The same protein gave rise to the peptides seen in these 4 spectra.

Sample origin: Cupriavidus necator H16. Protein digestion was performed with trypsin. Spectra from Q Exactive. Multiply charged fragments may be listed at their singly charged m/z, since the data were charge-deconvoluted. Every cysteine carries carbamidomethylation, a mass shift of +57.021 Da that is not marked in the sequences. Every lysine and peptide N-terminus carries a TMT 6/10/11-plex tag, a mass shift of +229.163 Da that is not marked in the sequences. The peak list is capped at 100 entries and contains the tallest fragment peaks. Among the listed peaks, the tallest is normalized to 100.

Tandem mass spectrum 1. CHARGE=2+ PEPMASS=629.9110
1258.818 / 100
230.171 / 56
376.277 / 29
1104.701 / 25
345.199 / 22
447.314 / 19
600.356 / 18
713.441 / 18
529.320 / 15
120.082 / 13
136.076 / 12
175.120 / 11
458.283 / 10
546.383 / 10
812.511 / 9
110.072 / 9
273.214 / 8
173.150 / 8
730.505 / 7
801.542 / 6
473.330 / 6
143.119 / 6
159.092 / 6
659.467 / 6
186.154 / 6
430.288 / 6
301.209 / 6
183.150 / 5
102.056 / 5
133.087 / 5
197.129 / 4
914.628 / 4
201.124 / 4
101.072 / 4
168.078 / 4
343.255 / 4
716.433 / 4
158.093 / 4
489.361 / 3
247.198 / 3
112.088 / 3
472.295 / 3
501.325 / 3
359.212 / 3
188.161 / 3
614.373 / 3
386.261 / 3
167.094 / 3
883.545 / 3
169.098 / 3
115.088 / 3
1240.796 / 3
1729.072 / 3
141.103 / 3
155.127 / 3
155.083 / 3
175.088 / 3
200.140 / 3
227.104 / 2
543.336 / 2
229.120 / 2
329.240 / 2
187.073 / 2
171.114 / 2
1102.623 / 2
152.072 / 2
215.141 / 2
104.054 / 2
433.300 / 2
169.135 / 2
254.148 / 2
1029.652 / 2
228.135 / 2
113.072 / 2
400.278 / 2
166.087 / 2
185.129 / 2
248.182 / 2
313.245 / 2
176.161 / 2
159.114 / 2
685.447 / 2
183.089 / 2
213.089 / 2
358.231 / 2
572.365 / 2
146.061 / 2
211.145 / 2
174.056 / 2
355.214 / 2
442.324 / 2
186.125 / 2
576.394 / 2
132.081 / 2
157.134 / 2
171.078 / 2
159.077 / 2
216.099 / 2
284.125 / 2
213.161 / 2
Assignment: DLAALVAK (0.99)
Matched peaks: cleaved tag at 230.171, b1 at 345.199, y1 at 376.277, a2 at 430.288, y2 at 447.314, b2 at 458.283, a3 at 501.325, b3 at 529.320, y3 at 546.383, a4 at 572.365, b4 at 600.356, y4 at 659.467, a5 at 685.447, b5 at 713.441, y5 at 730.505, y6 at 801.542, b6 at 812.511, b7 at 883.545, y7 at 914.628, p at 1258.818

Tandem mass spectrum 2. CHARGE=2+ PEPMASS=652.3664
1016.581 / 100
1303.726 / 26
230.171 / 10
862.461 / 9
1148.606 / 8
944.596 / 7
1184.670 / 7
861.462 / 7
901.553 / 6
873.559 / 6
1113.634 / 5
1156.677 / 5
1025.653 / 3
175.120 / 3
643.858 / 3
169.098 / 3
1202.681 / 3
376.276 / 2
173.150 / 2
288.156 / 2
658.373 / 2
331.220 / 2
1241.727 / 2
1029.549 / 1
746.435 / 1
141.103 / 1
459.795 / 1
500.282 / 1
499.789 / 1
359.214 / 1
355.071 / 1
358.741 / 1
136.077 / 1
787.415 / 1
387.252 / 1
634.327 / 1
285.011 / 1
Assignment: EKGQDPAT (0.95)
Matched peaks: PA-CO internal at 141.103, PA internal at 169.098, cleaved tag at 230.171, y3 at 288.156, a1 at 331.220, b1 at 359.214, b5-H2O++ at 499.789, b5-NH3++ at 500.282, p-NH3++ at 643.858, KGQD internal at 658.373, a4 at 873.559, b4 at 901.553, b5 at 1016.581, b6 at 1113.634, a7 at 1156.677, b7 at 1184.670, p at 1303.726

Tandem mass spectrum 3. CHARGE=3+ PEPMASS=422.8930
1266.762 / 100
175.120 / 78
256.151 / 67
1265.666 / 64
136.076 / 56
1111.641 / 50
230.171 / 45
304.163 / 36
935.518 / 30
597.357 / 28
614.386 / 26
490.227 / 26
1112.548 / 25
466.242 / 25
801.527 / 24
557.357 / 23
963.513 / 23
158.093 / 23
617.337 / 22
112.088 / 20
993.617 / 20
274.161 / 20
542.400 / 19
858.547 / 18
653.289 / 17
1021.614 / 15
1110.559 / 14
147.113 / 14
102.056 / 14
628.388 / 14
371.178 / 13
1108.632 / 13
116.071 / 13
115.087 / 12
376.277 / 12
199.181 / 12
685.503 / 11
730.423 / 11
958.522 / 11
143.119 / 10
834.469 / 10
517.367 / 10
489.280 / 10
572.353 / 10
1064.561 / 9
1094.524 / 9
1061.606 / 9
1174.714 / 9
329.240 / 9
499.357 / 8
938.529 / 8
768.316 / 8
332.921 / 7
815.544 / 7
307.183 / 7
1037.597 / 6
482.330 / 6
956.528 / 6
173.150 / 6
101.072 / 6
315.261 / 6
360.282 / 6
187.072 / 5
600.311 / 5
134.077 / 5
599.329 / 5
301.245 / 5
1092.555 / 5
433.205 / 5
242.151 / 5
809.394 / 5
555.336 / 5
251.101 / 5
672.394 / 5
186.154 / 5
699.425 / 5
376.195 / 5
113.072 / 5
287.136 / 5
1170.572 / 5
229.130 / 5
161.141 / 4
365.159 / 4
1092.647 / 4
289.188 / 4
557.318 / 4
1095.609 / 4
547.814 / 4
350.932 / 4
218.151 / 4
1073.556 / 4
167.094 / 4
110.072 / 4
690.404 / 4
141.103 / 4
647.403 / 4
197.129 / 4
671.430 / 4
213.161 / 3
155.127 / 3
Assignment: IRDYGEER (0.99)
Matched peaks: imm E at 102.056, imm R-NH3 at 112.088, imm Y at 136.076, y1-NH3 at 158.093, y1 at 175.120, cleaved tag at 230.171, y2-NH3 at 287.136, y2 at 304.163, a1 at 315.261, y3 at 433.205, b2-NH3 at 482.330, y4 at 490.227, b2 at 499.357, b3-NH3 at 597.357, b3 at 614.386, y5 at 653.289, y6 at 768.316, b5 at 834.469, a6 at 935.518, b6 at 963.513, a7 at 1064.561, b7 at 1092.555

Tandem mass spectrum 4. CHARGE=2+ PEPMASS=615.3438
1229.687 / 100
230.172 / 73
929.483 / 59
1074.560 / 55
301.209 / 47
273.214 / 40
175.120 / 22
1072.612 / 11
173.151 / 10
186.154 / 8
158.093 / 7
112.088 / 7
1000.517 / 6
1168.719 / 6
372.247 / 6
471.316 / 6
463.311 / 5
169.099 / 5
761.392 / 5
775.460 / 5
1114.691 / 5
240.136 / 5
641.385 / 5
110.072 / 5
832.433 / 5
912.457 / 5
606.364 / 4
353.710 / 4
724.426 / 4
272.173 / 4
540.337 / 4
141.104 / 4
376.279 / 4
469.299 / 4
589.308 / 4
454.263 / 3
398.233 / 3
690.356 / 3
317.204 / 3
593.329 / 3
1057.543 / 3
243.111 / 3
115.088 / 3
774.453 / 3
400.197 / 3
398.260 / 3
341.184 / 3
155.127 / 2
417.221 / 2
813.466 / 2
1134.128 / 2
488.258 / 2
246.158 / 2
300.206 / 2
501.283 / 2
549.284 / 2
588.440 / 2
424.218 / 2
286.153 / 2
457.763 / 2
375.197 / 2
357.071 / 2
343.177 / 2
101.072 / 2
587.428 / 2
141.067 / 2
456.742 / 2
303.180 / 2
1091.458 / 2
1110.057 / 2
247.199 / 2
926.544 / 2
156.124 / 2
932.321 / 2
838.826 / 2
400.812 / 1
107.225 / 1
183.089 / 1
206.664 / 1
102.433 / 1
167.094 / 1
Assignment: APAATTAGGGAR (0.99)
Matched peaks: imm R-NH3 at 112.088, y1-NH3 at 158.093, y1 at 175.120, cleaved tag at 230.172, PAA internal at 240.136, AGGG internal at 243.111, y2 at 246.158, a1 at 273.214, y3-NH3 at 286.153, b1 at 301.209, y3 at 303.180, PAAT internal at 341.184, y4-NH3 at 343.177, b2 at 398.260, y5-NH3 at 400.197, y5 at 417.221, b3 at 469.299, y6 at 488.258, b4 at 540.337, y7 at 589.308, b5 at 641.385, y8 at 690.356, b6-H2O at 724.426, y9 at 761.392, b7 at 813.466, y10 at 832.433, y11-NH3 at 912.457, y11 at 929.483, p at 1229.687

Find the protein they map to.
Ribosomal RNA small subunit methyltransferase H (rsmH, Q0K6L6).

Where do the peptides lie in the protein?
IRDYGEER (156-163), DLAALVAK (190-197), EKGQDPAT (203-210), APAATTAGGGAR (321-332).

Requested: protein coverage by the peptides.
The coverage comes to 36 of 333 residues, or 11%.